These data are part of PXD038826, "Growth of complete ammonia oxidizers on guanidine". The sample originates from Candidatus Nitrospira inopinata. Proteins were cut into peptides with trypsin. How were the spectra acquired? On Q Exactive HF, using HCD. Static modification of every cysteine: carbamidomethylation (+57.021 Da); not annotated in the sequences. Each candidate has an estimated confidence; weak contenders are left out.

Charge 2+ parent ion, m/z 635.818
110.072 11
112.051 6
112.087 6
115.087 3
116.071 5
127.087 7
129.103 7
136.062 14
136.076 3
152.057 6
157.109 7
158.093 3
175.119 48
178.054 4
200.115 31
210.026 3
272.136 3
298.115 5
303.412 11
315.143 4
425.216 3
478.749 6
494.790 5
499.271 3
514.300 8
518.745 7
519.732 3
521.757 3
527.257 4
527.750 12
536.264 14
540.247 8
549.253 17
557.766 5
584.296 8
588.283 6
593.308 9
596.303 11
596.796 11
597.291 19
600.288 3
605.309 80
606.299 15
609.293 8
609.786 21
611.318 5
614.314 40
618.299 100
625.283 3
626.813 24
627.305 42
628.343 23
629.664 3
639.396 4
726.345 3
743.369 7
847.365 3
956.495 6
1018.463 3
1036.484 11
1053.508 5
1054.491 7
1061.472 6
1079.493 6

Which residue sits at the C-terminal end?
Arginine, symbol R.

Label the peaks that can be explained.
175.119 (y1 +R) | 514.300 (y4 +PLE) | 628.343 (y5 +N) | 743.369 (y6 +D) | 956.495 (y8 +GR) | 478.749 (y8(2+)) | 536.264 (y9(2+) +D) | 200.115 (b1 +[Carbamyl]-R) | 315.143 (b2 +D) | 157.109 (y1-H2O) | 158.093 (y1-NH3) | 611.318 (y5-NH3) | 726.345 (y6-NH3) | 1053.508 (y9-H2O) | 1054.491 (y9-NH3) | 527.257 (y9-H2O(2+)) | 527.750 (y9-NH3(2+)) | 298.115 (b2-NH3) | 625.283 (b5-H2O) | 1079.493 (b9-NH3) | 540.247 (b9-NH3(2+)) | 626.813 (parent-H2O(2+)) | 627.305 (parent-NH3(2+)) | 112.087 (R-NH3 immonium)

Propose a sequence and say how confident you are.
[Carbamyl]-RDGRDNPLER
Estimated confidence: strong, 90%

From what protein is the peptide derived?
Peptidyl-prolyl cis-trans isomerase (ppiB, A0A0S4KTT3), residues 151 to 160.

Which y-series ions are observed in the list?
y1, y4, y5, y6, y8 and y9.